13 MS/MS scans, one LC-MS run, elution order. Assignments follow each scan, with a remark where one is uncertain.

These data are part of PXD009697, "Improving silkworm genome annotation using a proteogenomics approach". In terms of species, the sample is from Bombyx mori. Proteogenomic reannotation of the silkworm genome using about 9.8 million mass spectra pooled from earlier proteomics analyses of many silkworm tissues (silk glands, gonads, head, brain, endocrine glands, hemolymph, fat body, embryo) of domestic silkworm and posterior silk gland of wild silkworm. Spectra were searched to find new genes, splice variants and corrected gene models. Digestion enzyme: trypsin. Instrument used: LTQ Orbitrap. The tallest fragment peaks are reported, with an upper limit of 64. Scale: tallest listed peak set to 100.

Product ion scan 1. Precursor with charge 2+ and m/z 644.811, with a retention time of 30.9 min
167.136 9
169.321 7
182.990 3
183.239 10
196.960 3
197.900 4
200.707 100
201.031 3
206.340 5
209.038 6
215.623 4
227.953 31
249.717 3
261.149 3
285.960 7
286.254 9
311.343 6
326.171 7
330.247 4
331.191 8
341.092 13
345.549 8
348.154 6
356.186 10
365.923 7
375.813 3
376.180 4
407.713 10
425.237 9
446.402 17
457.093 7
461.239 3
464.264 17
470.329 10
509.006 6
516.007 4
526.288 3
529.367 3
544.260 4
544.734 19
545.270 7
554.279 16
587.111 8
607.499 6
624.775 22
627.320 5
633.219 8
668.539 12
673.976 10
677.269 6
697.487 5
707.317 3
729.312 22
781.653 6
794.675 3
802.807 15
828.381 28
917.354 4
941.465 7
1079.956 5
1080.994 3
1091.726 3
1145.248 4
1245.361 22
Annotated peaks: 376.18 is y4 | 729.31 is y7 | 828.38 is y8 | 941.47 is y9 | 348.15 is b3 | 461.24 is b4
Proposed sequence: AQ[Deamidated]FIVSHEGGDK [0.55]
Observed mass: 1287.607 Da

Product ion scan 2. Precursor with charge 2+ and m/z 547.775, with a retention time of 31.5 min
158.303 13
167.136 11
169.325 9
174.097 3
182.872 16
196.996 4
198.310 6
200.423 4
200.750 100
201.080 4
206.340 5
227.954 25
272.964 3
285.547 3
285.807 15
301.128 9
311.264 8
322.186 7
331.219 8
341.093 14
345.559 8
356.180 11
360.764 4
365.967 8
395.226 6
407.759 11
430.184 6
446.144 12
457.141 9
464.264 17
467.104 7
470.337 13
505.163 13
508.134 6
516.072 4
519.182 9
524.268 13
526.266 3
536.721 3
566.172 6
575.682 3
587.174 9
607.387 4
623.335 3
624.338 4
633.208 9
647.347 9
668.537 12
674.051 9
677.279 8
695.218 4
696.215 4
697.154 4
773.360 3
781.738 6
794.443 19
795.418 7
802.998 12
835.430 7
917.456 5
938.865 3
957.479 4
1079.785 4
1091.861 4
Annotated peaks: 322.19 is y2 | 647.35 is y5 | 957.48 is y7 | 301.13 is b2 | 773.36 is b6 | 430.18 is b3-H2O
Proposed sequence: HYFPVQ[Deamidated]FR [0.55]
Observed mass: 1093.535 Da

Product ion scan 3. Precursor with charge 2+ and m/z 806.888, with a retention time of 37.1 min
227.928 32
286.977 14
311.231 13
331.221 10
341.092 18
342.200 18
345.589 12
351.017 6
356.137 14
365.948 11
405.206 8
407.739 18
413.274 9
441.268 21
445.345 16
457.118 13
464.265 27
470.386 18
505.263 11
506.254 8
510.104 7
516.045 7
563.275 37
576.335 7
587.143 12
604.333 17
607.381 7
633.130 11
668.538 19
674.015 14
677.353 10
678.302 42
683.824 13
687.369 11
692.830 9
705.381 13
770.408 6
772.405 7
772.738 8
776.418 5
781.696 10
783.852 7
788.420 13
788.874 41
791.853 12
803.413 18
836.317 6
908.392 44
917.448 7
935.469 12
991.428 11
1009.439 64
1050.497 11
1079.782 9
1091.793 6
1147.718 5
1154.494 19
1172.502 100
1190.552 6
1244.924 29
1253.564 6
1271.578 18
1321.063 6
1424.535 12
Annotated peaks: 405.21 is y3 | 506.25 is y4 | 563.28 is y5 | 678.30 is y6 | 908.39 is y8 | 1009.44 is y9 | 1172.50 is y10 | 1271.58 is y11 | 692.83 is y12 2+ | 342.20 is b3 | 441.27 is b4 | 604.33 is b5 | 705.38 is b6 | 935.47 is b8 | 1050.50 is b9 | 991.43 is y9-H2O | 1154.49 is y10-H2O | 1253.56 is y11-H2O | 683.82 is y12-H2O 2+ | 687.37 is b6-H2O | 788.42 is b7-H2O | 1190.55 is b11-H2O | 413.27 is a4 | 576.34 is a5 | 505.26 is int(ELVY)
Proposed sequence: VELVYTTQ[Deamidated]DGTTER [0.98]
Bonds covered: 9 of 13 | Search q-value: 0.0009 | Observed mass: 1611.761 Da

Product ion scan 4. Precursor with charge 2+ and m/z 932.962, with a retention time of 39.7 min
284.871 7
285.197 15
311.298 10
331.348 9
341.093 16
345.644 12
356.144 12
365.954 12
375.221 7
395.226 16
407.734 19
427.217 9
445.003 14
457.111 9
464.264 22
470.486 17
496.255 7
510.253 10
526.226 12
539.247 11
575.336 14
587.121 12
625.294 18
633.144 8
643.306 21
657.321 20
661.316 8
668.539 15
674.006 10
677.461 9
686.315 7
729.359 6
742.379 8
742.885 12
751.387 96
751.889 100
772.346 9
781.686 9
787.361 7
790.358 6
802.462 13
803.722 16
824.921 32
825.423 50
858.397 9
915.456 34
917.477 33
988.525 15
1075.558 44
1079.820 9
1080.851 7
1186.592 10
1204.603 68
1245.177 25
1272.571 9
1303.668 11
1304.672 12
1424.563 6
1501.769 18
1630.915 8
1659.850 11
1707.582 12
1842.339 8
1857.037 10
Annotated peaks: 375.22 is y3 | 575.34 is y5 | 802.46 is y7 | 988.53 is y9 | 1075.56 is y10 | 1204.60 is y11 | 1303.67 is y12 | 1501.77 is y14 | 751.39 is y14 2+ | 824.92 is y15 2+ | 661.32 is b6 | 790.36 is b7 | 1186.59 is y11-H2O | 742.38 is y14-H2O 2+ | 643.31 is b6-H2O | 772.35 is b7-H2O | 1272.57 is b12-H2O | 427.22 is int(PTVE) | 742.89 is y14-H2O 2+ isotope | 751.89 is y14 2+ isotope | 825.42 is y15 2+ isotope | 1304.67 is y12 isotope
Proposed sequence: Q[Deamidated]SFPTVESAN[Deamidated]NLSLVEK [0.98]
Bonds covered: 9 of 16 | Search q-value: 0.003 | Observed mass: 1863.909 Da

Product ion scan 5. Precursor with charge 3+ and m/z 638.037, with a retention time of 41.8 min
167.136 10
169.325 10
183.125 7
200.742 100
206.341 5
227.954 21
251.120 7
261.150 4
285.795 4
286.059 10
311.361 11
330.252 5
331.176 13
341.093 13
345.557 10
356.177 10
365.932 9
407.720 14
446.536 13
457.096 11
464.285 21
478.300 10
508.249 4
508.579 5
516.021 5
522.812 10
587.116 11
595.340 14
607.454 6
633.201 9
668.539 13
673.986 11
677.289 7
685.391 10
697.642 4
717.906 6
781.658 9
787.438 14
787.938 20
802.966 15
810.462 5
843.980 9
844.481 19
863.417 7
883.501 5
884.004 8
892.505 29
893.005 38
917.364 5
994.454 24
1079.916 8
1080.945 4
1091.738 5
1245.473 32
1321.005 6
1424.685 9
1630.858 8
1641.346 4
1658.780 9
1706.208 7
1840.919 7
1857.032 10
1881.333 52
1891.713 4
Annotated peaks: 478.30 is y4 | 522.81 is y9 2+ | 685.39 is y12 2+ | 787.44 is y14 2+ | 843.98 is y15 2+ | 892.51 is y16 2+ | 595.34 is y16 3+ | 717.91 is b13 2+ | 883.50 is b16 2+ | 787.94 is y14 2+ isotope | 884.00 is b16 2+ isotope | 893.01 is y16 2+ isotope
Proposed sequence: KPLGFPLDRPVVDALFK [0.90]
Bonds covered: 7 of 16 | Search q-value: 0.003 | Observed mass: 1911.089 Da

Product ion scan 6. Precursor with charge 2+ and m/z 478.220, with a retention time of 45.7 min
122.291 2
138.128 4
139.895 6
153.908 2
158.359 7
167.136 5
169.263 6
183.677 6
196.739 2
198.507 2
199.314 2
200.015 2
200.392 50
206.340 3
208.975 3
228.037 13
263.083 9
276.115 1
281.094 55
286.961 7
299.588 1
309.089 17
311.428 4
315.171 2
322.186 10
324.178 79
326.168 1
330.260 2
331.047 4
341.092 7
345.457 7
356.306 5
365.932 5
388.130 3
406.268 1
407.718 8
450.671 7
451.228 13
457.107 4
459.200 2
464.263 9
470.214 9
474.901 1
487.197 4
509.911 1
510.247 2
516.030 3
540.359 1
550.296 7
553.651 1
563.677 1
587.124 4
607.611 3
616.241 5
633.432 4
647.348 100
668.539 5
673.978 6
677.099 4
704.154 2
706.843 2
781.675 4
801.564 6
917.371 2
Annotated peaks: 322.19 is y2 | 451.23 is y3 | 550.30 is y4 | 647.35 is y5 | 324.18 is y5 2+ | 309.09 is b2 | 315.17 is y5-H2O 2+ | 388.13 is b3-H2O | 487.20 is b4-H2O | 616.24 is b5-H2O | 281.09 is a2 | 326.17 is int(PVE)
Proposed sequence: C[+58.0055]FPVEFR [0.55]
Observed mass: 954.425 Da

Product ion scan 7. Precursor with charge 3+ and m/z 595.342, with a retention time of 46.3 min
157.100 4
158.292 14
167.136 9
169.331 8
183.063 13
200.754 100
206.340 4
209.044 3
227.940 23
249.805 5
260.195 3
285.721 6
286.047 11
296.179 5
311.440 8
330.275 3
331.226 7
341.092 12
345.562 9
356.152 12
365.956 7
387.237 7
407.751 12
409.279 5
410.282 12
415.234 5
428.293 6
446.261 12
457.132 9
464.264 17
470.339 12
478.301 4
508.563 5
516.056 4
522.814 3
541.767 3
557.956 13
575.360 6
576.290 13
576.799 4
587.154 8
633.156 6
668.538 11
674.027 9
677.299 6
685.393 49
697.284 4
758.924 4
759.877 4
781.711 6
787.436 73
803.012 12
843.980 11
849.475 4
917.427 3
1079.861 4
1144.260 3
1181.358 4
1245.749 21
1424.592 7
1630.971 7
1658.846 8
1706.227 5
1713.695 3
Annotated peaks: 478.30 is y4 | 522.81 is y9 2+ | 685.39 is y12 2+ | 758.92 is y13 2+ | 787.44 is y14 2+ | 843.98 is y15 2+ | 415.23 is b4 | 387.24 is a4
Proposed sequence: PLGFPLDRPVVDALFK [0.80]
Observed mass: 1783.004 Da

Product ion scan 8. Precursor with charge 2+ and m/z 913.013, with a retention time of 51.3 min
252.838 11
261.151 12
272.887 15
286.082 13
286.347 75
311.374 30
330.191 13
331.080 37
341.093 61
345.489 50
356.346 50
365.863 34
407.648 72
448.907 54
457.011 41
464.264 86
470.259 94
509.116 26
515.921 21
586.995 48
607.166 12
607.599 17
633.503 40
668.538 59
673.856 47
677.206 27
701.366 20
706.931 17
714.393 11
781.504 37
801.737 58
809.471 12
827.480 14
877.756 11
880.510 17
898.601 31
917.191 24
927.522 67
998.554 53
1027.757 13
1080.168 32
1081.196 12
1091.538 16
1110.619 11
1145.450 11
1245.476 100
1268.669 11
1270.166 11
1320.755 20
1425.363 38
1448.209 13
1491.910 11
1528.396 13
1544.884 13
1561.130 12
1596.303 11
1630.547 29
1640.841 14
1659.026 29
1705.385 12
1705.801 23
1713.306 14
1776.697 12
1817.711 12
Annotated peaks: 927.52 is y9 | 464.26 is y9 2+ | 998.55 is y10 | 714.39 is b7 | 827.48 is b8 | 1268.67 is b13 | 809.47 is b8-H2O | 880.51 is b9-H2O
Proposed sequence: VVTSLDVIAPSDAGIVIR [0.60]
Observed mass: 1824.011 Da

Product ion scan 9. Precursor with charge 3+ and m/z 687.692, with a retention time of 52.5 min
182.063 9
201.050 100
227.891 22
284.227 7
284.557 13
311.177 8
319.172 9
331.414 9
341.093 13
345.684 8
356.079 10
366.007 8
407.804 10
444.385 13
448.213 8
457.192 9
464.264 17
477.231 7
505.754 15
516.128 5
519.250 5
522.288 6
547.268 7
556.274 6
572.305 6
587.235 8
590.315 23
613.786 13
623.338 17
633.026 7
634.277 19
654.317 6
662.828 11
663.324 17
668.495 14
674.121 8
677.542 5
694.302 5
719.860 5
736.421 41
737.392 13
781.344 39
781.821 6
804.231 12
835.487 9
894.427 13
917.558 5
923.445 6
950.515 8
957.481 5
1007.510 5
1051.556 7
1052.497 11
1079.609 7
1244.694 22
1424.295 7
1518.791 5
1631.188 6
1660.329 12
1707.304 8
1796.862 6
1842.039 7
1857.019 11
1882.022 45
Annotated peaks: 522.29 is y4 | 623.34 is y5 | 736.42 is y6 | 835.49 is y7 | 950.52 is y8 | 1051.56 is y9 | 505.75 is b8 2+ | 556.27 is b9 2+ | 613.79 is b10 2+ | 663.32 is b11 2+ | 719.86 is b12 2+ | 547.27 is b9-H2O 2+ | 654.32 is b11-H2O 2+
Proposed sequence: HKPELQ[Deamidated]EFTN[Deamidated]VITDIFK [0.75]
Observed mass: 2060.054 Da

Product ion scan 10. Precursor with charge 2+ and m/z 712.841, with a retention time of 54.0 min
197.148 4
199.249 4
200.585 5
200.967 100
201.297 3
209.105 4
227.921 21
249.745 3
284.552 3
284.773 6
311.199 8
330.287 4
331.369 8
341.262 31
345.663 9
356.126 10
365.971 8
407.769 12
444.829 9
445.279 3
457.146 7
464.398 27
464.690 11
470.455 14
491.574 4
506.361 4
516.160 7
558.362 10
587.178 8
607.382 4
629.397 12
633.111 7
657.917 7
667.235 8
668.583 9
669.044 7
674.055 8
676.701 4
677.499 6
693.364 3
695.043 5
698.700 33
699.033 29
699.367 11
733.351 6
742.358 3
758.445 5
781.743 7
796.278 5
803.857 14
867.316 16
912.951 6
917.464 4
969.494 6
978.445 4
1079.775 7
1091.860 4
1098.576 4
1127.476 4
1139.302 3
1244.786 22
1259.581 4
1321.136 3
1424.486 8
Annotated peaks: 667.24 is y6 | 796.28 is y7 | 867.32 is y8 | 1127.48 is y10 | 445.28 is b4 | 558.36 is b5 | 629.40 is b6 | 758.45 is b7 | 1098.58 is b11 | 1259.58 is b12
Proposed sequence: IALFIAEGGPEC[+58.0055]F [0.90]
Observed mass: 1423.667 Da

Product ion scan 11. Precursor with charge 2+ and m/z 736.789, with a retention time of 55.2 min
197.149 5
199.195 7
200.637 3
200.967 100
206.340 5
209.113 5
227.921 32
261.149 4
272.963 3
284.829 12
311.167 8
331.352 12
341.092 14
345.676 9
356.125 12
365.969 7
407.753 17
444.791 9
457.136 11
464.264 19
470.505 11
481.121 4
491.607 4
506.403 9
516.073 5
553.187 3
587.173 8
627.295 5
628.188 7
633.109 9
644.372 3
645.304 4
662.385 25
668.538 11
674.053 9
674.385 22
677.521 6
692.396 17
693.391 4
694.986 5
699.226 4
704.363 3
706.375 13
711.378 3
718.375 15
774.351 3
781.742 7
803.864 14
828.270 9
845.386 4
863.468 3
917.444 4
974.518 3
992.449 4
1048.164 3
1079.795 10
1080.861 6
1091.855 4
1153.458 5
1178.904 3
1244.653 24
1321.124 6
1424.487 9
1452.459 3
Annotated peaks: 481.12 is y4 | 628.19 is y5 | 699.23 is y6 | 828.27 is y7 | 645.30 is b6 | 774.35 is b7 | 845.39 is b8 | 992.45 is b9 | 1153.46 is b10 | 627.30 is b6-H2O
Proposed sequence: DLESTVEAFC[+58.0055]GDE [0.85]
Observed mass: 1471.563 Da

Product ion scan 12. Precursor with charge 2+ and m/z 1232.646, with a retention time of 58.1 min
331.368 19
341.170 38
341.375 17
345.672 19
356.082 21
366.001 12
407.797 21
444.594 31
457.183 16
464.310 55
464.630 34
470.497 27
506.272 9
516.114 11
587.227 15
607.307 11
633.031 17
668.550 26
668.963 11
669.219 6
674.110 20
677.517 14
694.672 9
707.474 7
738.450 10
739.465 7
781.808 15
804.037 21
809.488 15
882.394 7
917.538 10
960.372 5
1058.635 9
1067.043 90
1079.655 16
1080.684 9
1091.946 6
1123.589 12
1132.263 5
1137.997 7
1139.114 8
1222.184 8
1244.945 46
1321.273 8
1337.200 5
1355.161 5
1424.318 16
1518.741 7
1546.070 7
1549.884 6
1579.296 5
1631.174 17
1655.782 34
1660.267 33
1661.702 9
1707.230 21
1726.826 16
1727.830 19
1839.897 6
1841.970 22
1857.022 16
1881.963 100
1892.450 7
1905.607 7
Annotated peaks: 882.39 is y8 | 1655.78 is y15 | 1726.83 is y16 | 1839.90 is y17 | 1067.04 is y20 2+ | 1123.59 is y21 2+ | 738.45 is b7 | 809.49 is b8 | 1727.83 is y16 isotope
Proposed sequence: FALPPVLAPSELSFLYGEAQ[Deamidated]TGR [0.65]
Observed mass: 2463.277 Da

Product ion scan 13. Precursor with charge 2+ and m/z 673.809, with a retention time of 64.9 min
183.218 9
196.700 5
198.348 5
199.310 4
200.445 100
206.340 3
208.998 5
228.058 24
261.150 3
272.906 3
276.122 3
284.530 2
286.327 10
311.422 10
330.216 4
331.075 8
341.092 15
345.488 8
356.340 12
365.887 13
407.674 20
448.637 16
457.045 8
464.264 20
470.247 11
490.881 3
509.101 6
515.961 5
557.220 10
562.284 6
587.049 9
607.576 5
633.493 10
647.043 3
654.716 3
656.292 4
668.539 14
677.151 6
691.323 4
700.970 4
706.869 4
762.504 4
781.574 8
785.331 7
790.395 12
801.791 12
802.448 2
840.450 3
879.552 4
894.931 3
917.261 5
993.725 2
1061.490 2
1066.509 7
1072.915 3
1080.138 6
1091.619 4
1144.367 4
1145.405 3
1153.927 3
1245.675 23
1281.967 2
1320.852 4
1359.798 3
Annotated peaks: 557.22 is y4 | 656.29 is y5 | 785.33 is y6 | 1061.49 is y8 | 562.28 is b5 | 691.32 is b6 | 790.40 is b7 | 1066.51 is b9
Proposed sequence: DAVLYEVFEDF [0.80]
Observed mass: 1345.603 Da